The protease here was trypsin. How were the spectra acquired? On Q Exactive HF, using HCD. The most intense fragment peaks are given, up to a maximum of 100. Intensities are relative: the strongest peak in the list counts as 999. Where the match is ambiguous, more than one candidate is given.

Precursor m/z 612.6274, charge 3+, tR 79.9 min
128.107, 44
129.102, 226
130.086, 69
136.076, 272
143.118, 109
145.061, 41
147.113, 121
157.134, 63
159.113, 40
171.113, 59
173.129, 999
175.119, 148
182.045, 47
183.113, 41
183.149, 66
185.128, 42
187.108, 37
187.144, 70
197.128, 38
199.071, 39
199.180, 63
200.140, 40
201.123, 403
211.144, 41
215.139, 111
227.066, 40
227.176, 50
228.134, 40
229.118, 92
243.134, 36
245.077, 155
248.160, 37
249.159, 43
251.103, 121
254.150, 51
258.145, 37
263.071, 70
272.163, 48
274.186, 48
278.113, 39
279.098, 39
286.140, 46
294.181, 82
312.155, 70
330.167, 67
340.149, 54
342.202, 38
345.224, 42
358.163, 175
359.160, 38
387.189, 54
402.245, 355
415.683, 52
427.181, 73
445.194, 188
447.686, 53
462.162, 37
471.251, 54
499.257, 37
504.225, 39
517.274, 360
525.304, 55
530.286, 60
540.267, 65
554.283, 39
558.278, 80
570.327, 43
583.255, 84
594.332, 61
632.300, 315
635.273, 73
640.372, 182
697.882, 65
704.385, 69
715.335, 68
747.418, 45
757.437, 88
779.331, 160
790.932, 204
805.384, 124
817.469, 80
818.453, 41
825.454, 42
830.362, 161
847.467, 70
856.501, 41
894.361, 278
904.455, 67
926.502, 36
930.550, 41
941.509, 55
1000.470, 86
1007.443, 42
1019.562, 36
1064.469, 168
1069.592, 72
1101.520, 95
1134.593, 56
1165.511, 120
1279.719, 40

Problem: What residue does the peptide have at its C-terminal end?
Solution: R = arginine.

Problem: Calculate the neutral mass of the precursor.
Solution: 1834.860 Da = 3 × (m/z − 1.00728).

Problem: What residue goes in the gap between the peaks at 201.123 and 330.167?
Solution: Gap 129.044: glutamate (E), residue mass 129.043.

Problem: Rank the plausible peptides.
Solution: SIEDILTGLDM[Oxidation]DN[Deamidated]GAVR
Confidence: confident

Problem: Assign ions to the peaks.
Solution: 143.118 [int(GL-CO)]; 171.113 [int(GL)]; 173.129 [a2]; 175.119 [y1]; 183.113 [b2-H2O]; 187.144 [int(LT-CO)]; 197.128 [int(LT-H2O)]; 199.180 [int(IL-CO)]; 201.123 [b2]; 215.139 [int(LT)]; 227.066 [int(ED-H2O)]; 227.176 [int(IL)]; 228.134 [int(GAV)]; 229.118 [int(DI)]; 243.134 [int(IE)]; 245.077 [int(ED)]; 254.150 [int(LTG-H2O)]; 263.071 [int(DM[Oxidation])]; 272.163 [int(LTG)]; 274.186 [y2]; 286.140 [int(GLD)]; 312.155 [b3-H2O]; 330.167 [b3]; 340.149 [int(IED-H2O)]; 342.202 [int(DIL)]; 345.224 [y3]; 358.163 [int(IED)]; 387.189 [int(TGLD)]; 402.245 [y4]; 415.683 [y8-CH4SO++]; 427.181 [b4-H2O]; 445.194 [b4]; 447.686 [y8++]; 504.225 [y9++]; 517.274 [y5]; 530.286 [a5]; 540.267 [b5-H2O]; 558.278 [b5]; 583.255 [y11++]; 632.300 [y6]; 715.335 [y7-CH4SO]; 779.331 [y7]; 830.362 [y8-CH4SO]; 894.361 [y8]; 1000.470 [y10-CH4SO]; 1007.443 [y9]; 1064.469 [y10]; 1101.520 [y11-CH4SO]; 1165.511 [y11]